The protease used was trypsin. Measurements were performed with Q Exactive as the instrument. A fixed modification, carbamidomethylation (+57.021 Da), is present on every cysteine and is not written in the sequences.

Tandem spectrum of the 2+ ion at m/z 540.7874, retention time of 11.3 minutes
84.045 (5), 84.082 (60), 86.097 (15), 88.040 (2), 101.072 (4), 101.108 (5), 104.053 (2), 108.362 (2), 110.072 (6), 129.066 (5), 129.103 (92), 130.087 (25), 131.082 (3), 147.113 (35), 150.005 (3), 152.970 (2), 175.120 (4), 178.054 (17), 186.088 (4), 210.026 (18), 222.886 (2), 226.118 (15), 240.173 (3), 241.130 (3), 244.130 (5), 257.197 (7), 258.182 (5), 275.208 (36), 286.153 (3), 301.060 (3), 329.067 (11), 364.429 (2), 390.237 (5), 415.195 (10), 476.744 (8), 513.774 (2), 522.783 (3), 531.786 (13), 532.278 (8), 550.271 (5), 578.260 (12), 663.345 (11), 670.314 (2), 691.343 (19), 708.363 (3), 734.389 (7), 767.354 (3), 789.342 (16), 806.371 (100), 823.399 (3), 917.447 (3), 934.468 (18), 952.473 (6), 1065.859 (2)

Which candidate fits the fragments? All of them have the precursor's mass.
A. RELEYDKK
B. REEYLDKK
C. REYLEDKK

Answer: B
Series b and y, matched ions: 7 for A, 9 for B and 7 for C.

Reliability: 0.99
Peak annotations:
147.113 → y1
275.208 → y2
390.237 → y3
286.153 → b2
415.195 → b3
578.260 → b4
691.343 → b5
806.371 → b6
934.468 → b7
129.103 → y1-H2O
130.087 → y1-NH3
257.197 → y2-H2O
258.182 → y2-NH3
789.342 → b6-NH3
917.447 → b7-NH3
663.345 → a5
531.786 → precursor-H2O^2
532.278 → precursor-NH3^2
244.130 → int(DK)
84.045 → E-H2O immonium
84.082 → K-NH3 immonium
86.097 → L/I immonium
88.040 → D immonium
101.108 → K immonium